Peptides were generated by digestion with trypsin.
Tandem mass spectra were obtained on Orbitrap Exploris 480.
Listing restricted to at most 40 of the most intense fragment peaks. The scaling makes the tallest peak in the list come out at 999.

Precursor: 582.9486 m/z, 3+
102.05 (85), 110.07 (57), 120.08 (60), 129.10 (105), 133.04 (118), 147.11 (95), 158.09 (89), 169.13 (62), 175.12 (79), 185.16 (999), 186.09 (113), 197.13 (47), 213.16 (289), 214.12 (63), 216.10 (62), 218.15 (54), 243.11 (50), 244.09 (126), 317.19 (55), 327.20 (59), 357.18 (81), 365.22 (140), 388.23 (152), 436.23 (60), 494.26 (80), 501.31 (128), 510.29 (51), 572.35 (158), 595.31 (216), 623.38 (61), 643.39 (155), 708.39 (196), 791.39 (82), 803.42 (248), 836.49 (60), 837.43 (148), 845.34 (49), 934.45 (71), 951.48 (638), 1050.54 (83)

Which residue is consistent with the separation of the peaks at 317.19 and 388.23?
That is a gap of 71.04, so it matches alanine (A) (residue mass 71.04).

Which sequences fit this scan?
NAGMETPSGVC[Carbamidomethyl]AALAAAR
Reliability: 99%

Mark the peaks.
175.12 y1 | 317.19 y3 | 388.23 y4 | 501.31 y5 | 572.35 y6 | 643.39 y7 | 803.42 y8 | 186.09 b2 | 243.11 b3 | 845.34 b9 | 158.09 a2 | 214.12 internal AAA | 327.20 internal AALA | 102.05 imm(E) | 133.04 imm(C(cam))

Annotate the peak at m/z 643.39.
The signal at m/z 643.39 corresponds to y7, namely the last 7 residues (AALAAAR), charge 1+.